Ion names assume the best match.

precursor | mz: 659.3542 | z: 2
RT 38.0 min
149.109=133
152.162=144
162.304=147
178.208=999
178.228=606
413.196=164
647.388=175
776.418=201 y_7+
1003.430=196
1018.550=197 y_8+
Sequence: EAVK[+114.0429]EIQTSAK, probability 60%
Observed mass: 1316.694 Da

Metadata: Taxonomy: Homo sapiens. Sample details: strain: HEK293T; material: cells; genotype: mysterin RZ finger mutant (H4509A) overexpression; extract: K-ε-GG ubiquitin remnant peptide enrichment. Proteolysis: trypsin. Measured on Orbitrap Fusion Lumos (HCD).